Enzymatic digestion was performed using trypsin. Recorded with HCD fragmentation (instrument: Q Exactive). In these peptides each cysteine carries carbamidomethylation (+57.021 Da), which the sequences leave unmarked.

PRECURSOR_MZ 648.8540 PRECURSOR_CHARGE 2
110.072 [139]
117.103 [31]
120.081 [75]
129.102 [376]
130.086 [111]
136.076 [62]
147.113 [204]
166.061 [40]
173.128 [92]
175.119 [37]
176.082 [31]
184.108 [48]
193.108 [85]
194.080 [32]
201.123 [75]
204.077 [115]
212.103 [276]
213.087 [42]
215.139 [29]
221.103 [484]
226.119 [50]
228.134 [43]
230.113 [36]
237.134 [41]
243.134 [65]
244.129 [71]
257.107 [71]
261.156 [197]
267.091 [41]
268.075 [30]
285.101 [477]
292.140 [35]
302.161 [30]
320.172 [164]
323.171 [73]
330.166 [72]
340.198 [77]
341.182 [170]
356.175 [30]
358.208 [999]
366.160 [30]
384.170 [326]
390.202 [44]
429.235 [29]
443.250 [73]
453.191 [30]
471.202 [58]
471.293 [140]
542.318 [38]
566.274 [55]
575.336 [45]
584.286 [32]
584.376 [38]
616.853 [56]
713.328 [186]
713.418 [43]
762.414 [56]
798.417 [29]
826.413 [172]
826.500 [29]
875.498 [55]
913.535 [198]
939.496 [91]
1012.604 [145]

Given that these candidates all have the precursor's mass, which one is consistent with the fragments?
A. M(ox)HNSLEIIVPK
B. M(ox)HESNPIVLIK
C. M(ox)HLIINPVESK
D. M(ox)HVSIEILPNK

D fits best. Per candidate, the matched b and y ions number 4 for A, 4 for B, 4 for C and 17 for D.

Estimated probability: 99%
Peaks accounted for: 110.072 [imm. H] | 129.102 [y_1-H2O] | 130.086 [y_1-NH3] | 147.113 [y_1] | 173.128 [SI-CO internal] | 184.108 [PN-CO internal] | 201.123 [SI internal] | 212.103 [PN internal] | 215.139 [IE-CO internal] | 221.103 [b_2-CH4SO] | 237.134 [HV internal] | 243.134 [IE internal] | 244.129 [y_2-NH3] | 257.107 [a_2] | 261.156 [y_2] | 267.091 [b_2-H2O] | 285.101 [b_2] | 320.172 [b_3-CH4SO] | 330.166 [SIE internal] | 340.198 [y_3-H2O] | 341.182 [y_3-NH3] | 356.175 [a_3] | 358.208 [y_3] | 366.160 [b_3-H2O] | 384.170 [b_3] | 429.235 [VSIE internal] | 443.250 [SIEI internal] | 453.191 [b_4-H2O] | 471.202 [b_4] | 471.293 [y_4] | 566.274 [b_5-H2O] | 575.336 [y_10²⁺] | 584.286 [b_5] | 584.376 [y_5] | 616.853 [precursor-CH4SO²⁺] | 713.328 [b_6] | 713.418 [y_6] | 762.414 [b_7-CH4SO] | 798.417 [a_7] | 826.413 [b_7] | 826.500 [y_7] | 875.498 [b_8-CH4SO] | 913.535 [y_8] | 939.496 [b_8] | 1012.604 [y_9]